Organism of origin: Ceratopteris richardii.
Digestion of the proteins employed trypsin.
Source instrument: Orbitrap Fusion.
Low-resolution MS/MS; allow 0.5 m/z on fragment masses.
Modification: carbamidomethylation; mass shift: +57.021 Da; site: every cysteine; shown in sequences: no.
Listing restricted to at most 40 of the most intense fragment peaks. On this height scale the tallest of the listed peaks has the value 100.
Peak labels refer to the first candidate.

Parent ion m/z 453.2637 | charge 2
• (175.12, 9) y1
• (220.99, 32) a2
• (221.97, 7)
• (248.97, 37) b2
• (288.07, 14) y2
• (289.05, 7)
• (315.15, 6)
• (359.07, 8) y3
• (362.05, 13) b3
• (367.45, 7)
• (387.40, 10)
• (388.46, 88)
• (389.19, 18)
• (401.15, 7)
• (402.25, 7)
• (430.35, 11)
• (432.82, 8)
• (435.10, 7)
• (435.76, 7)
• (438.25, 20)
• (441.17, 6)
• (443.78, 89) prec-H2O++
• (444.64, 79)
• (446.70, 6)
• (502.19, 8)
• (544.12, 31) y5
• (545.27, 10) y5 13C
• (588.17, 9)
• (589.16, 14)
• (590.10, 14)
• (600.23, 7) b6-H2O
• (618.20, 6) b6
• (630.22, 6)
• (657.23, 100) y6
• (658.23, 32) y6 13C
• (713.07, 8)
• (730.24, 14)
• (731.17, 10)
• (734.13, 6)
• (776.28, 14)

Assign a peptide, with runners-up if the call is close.
#1 TFLNAAIR [0.99]

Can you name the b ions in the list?
b2, b3 and b6.

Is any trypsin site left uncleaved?
None.